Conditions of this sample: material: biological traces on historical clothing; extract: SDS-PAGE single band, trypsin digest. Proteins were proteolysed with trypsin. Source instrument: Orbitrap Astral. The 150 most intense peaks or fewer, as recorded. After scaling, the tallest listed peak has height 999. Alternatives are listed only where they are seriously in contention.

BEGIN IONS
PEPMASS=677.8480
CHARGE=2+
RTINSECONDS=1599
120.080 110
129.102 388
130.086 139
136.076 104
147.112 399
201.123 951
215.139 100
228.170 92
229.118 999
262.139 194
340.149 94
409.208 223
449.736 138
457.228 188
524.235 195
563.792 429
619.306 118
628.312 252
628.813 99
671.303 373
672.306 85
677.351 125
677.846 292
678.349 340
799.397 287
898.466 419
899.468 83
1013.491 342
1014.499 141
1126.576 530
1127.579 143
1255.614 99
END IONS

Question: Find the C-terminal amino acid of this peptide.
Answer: K (lysine).

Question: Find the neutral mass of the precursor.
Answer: Result 1353.681 Da; calc: (m/z − 1.00728) × 2.

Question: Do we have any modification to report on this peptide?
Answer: Modifications to report: none.

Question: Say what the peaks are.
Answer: y1 (147.112), y2 (262.139), y3 (409.208), y4 (524.235), y5 (671.303), y6 (799.397), y7 (898.466), y7^2 (449.736), y8 (1013.491), y9 (1126.576), y9^2 (563.792), y10 (1255.614), y10^2 (628.312), b2 (229.118), b4 (457.228), y1-H2O (129.102), y1-NH3 (130.086), y10-H2O^2 (619.306), a2 (201.123), precursor^2 (677.846), int VK (228.170), imm F (120.080), y10^2 iso1 (628.813), y5 iso1 (672.306), precursor^2 iso1 (678.349), y7 iso1 (899.468), y8 iso1 (1014.499), y9 iso1 (1127.579)

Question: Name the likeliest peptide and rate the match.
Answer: VELDVKFDFDK (prob. 0.99)

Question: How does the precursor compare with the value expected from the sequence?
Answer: Calculated m/z 677.8481 implies an error of -0.1 ppm.

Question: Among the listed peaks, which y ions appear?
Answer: y1, y2, y3, y4, y5, y6, y7, y8, y9 and y10.

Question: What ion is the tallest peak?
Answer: The peak at m/z 229.118 is b2: the first 2 residues (VE), charge 1+.

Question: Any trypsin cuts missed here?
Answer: 1 skipped, after K6.